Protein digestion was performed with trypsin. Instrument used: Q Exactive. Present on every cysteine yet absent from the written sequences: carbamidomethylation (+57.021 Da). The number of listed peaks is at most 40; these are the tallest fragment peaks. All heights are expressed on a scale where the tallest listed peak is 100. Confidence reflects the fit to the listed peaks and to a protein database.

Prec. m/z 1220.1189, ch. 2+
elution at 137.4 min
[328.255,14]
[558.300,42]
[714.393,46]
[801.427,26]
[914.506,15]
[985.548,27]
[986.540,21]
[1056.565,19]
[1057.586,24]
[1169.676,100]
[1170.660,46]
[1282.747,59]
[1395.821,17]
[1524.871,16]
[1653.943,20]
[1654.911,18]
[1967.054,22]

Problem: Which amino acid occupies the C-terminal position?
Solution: Arginine, written R.

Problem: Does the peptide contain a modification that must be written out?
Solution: The answer is no.

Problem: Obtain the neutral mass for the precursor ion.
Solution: The expression (m/z − 1.00728) × 2 evaluates to 2438.223 Da.

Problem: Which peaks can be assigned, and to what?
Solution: [(558.30, "y5"), (714.39, "y7"), (801.43, "y8"), (914.51, "y9"), (985.55, "y10"), (1056.57, "y11"), (1169.68, "y12"), (1282.75, "y13"), (1395.82, "y14"), (1524.87, "y15"), (1653.94, "y16"), (1967.05, "y19")]

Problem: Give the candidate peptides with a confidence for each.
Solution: ATGENPSEEELILAALSGVSPAQR, almost certain